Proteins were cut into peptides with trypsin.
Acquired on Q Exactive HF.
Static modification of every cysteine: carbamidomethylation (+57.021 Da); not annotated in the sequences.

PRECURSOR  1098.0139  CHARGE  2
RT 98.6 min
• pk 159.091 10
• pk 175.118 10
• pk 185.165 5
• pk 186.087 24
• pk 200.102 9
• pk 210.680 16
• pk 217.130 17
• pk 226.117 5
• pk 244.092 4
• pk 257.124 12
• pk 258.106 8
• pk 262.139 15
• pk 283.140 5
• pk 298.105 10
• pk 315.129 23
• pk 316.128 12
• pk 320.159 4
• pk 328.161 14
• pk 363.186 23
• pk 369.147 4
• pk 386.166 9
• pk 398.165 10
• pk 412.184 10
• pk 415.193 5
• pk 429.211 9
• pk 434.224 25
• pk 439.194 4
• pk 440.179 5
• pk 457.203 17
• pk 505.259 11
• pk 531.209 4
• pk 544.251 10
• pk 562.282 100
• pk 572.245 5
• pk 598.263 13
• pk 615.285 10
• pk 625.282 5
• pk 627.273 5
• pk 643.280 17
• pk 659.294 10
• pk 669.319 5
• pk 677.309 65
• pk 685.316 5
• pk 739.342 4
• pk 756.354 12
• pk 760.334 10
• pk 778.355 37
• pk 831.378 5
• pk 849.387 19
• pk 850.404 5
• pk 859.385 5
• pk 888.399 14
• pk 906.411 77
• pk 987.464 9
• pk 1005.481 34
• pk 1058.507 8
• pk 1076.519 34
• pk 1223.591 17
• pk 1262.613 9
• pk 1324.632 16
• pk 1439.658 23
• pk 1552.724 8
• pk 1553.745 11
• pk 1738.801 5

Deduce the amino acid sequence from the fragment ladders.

From precursor m/z 1098.0139 and charge 2+, the neutral mass comes to 2194.013 Da.

For the y series, read from the C-terminus and start from water plus a proton (19.018):
y2 262.139: +243.121 = a gap that may be D + K, or R + S (this step gives no order)
y3 363.186: +101.047 = T
y4 434.224: +71.038 = A
y5 505.259: +71.035 = A
y6 562.282: +57.023 = G
y7 677.309: +115.027 = possibly D
y8 778.355: +101.046 = T
y9 849.387: +71.032 = A
y10 906.411: +57.024 = G
y11 1005.481: +99.070 = V
y12 1076.519: +71.038 = A
y13 1223.591: +147.072 = F
y14 1324.632: +101.041 = T
y15 1439.658: +115.026 = D
Intact peptide (MH+) less the final y ion: 755.36 = an unresolved gap

From the N-terminus, the b series, with one proton (1.007) as its origin:
b(n) 200.102: +199.095 = a gap that may be A + Q (this step gives no order)
b(n) 328.161: +128.059 = Q
b(n) 457.203: +129.042 = E
b(n) 643.280: +186.077 = W

The complement of y 1439.658 lies 113.09 from b 643.280: L/I

The steps fix {199.095}QEWLDTFAVGAT{115.027}GAAT{243.121}, where a mass stands for residues that they leave open. Each L may be isoleucine.

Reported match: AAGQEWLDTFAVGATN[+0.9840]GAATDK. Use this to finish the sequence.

199.095: AAG, 199.096 by calculation
115.027: N[+0.9840], 115.027 by calculation
243.121: DK, 243.122 by calculation
Its calculated mass is 2194.018 Da, and the precursor gives 2194.013.

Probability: 99%
Ion assignments: 262.139 (y2) | 363.186 (y3) | 434.224 (y4) | 505.259 (y5) | 562.282 (y6) | 677.309 (y7) | 778.355 (y8) | 849.387 (y9) | 906.411 (y10) | 1005.481 (y11) | 1076.519 (y12) | 1223.591 (y13) | 1324.632 (y14) | 1439.658 (y15) | 200.102 (b3) | 328.161 (b4) | 457.203 (b5) | 643.280 (b6) | 659.294 (y7-18) | 831.378 (y9-18) | 888.399 (y10-18) | 987.464 (y11-18) | 1058.507 (y12-18) | 439.194 (b5-18) | 440.179 (b5-17) | 739.342 (b7-17) | 429.211 (a5) | 615.285 (a6) | 186.087 (int GQ) | 244.092 (int N[+0.9840]GA) | 257.124 (int AGQ) | 258.106 (int QE) | 315.129 (int GQE) | 316.128 (int EW) | 320.159 (int TFA) | 386.166 (int AGQE) | 159.091 (imm W)